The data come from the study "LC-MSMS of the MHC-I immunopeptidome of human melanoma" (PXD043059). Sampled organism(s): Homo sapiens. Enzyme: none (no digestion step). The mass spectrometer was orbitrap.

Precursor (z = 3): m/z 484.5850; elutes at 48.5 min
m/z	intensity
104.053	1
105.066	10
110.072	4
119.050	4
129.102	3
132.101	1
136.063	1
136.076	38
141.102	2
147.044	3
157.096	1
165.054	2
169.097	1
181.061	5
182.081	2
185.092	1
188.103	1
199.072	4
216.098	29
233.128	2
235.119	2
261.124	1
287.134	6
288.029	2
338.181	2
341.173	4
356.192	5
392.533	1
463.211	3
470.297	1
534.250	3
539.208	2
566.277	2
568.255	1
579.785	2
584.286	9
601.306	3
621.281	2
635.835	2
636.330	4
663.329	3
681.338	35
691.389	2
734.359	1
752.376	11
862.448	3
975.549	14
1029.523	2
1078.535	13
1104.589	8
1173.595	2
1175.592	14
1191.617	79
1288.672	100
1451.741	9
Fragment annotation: 132.10 (y1); 136.08 (imm Y); 157.10 (internal PS-CO); 185.09 (internal PS); 233.13 (a2); 261.12 (b2); 635.84 (y10-H2O^2); 636.33 (y10-NH3^2); 691.39 (y5); 975.55 (y7); 1104.59 (y8); 1173.60 (y9-H2O); 1191.62 (y9); 1288.67 (y10); 1451.74 (precursor)
Candidate: YPSEQRFQRQL
Confidence: 99%
Formula: C64H98N20O19
Mass error: +1.0 ppm
Explained intensity: 57%
Cleavages seen: 6 of 10
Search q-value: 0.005
Organism: Homo sapiens
Measured neutral mass: 1450.733 Da
Residues the ladder does not order: Q5-R6, F7-Q10
Looks chimeric with: SQAPPMHSL (2+), giving 216.10 (b2); 287.13 (b3); 356.19 (y3); 584.29 (y5); 681.34 (y6); 752.38 (y7)